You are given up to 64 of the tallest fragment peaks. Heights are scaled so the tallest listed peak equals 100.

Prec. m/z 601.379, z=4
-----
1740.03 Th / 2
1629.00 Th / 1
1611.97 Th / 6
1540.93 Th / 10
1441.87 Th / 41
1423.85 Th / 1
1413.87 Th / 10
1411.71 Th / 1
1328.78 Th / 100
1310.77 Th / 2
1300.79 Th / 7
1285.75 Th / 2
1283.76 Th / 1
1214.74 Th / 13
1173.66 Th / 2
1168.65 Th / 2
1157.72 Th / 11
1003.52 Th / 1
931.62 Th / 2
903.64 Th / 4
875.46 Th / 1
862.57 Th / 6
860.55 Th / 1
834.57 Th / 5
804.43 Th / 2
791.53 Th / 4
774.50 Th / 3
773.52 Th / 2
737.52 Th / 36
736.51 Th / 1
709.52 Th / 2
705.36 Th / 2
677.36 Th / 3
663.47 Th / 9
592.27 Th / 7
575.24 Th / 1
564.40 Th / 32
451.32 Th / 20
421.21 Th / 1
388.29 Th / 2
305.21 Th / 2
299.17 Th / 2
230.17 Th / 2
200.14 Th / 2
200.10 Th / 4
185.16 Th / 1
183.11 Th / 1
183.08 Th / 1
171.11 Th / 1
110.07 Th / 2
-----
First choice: [TMTpro]-K[TMTpro]PPPEGNIVAQVIK[TMTpro] [secure]
Elemental formula: C92[13C]21H191N21[15N]6O28 | Cleavages seen: 12 of 13 | Protein: Solute carrier family 15 member 2 (Slc15a2, Q63424) | Protein positions: 244-257 | Measured neutral mass: 2401.487 Da | Order not fixed by the main ion series: P4-E5
Peaks accounted for: 1328.78: b7, 1441.87: b8, 737.52: b1, 564.40: y2, 451.32: y1, 1214.74: b6, 1157.72: b5, 1540.93: b9, 1413.87: a8, 663.47: y3, 1300.79: a7, 592.27: int PPPEGN, 862.57: y5, 1611.97: b10, 834.57: b2, 791.53: y4, 200.10: int AQ, 903.64: a3, 774.50: y4-NH3, 299.17: int VAQ, 931.62: b3, 305.21: intact tag, 709.52: a1, 773.52: y4-H2O, 1310.77: b7-H2O, 1740.03: b11, 1423.85: b8-H2O, 171.11: int VA, 421.21: int PPPE

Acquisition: Sampled organism(s): Rattus norvegicus. Sample details: material: hippocampus; time: young adult (8 weeks old at start); tmt mix: ethanol gavage and water gavage rats; fraction: 13. Digestion protease: trypsin. Data were collected on Q Exactive HF.